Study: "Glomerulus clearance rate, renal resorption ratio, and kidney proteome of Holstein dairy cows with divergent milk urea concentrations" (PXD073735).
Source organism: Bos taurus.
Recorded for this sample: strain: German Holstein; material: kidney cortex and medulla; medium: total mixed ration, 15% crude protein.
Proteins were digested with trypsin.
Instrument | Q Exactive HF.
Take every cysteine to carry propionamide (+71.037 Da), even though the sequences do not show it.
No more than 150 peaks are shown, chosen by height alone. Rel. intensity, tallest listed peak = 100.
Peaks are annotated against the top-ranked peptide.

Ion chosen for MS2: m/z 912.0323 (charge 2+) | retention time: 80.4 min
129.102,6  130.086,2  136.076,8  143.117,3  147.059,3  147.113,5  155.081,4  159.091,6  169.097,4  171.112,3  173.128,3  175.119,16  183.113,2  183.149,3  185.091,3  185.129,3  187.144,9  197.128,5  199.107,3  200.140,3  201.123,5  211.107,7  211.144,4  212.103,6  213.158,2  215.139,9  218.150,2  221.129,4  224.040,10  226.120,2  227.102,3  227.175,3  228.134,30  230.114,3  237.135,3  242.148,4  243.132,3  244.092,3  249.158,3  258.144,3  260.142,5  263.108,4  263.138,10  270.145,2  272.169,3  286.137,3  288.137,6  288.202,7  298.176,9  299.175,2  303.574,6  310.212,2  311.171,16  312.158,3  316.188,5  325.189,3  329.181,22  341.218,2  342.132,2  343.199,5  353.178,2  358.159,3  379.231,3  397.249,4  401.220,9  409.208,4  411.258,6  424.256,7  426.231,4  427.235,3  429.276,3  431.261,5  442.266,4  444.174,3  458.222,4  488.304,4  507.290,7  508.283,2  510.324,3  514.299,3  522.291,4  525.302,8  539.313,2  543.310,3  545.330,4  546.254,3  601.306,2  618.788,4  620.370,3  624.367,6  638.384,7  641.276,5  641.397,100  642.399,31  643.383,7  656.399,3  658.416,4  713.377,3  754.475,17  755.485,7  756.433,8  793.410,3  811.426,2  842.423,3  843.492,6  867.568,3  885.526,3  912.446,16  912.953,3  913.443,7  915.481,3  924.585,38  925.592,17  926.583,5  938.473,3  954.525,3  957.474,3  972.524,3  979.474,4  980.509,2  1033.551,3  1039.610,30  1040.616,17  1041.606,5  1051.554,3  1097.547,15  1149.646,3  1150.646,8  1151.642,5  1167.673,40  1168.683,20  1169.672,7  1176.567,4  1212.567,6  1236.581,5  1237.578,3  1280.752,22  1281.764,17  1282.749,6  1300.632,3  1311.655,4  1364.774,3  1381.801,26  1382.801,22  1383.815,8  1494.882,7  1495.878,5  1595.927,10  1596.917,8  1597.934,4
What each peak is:
175.119: y1
288.202: y2
431.261: y3
641.397: y5
754.475: y6
867.568: y7
924.585: y8
1039.610: y9
1167.673: y10
1280.752: y11
1381.801: y12
1494.882: y13
1595.927: y14
228.134: b2
329.181: b3
442.266: b4
543.310: b5
656.399: b6
624.367: y5-NH3
1149.646: y10-H2O
1150.646: y10-NH3
1364.774: y12-NH3
211.107: b2-NH3
311.171: b3-H2O
312.158: b3-NH3
424.256: b4-H2O
525.302: b5-H2O
638.384: b6-H2O
200.140: a2
143.117: int. GL-CO
171.112: int. GL
183.149: int. IP-CO
187.144: int. TL-CO
197.128: int. TL-H2O
211.144: int. IP
212.103: int. QT-H2O
215.139: int. TL
227.175: int. LI
230.114: int. QT
242.148: int. LQ
244.092: int. QD
286.137: int. DGL
298.176: int. TLT-H2O
316.188: int. TLT
325.189: int. QTL-H2O
343.199: int. QTL
458.222: int. TLQD
642.399: y5+i
755.485: y6+i
925.592: y8+i
1040.616: y9+i
1151.642: y10-NH3+i
1168.683: y10+i
1281.764: y11+i
1382.801: y12+i
1383.815: y12+2i
1495.878: y13+i
1596.917: y14+i
1597.934: y14+2i
Peptide call: VQTLTLQDGLIPLE(me)IR - 90%
Molecular formula: C82H143N21O25
Theoretical neutral mass: 1822.0564 Da
Intensity explained: 64%
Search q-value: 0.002
From protein: Methanethiol oxidase (SELENBP1, Q2KJ32)
Position in protein: 239-254
Organism: Bos taurus
Observed mass: 1822.050 Da
Order not fixed by the main ion series: V1-Q2, P12-L13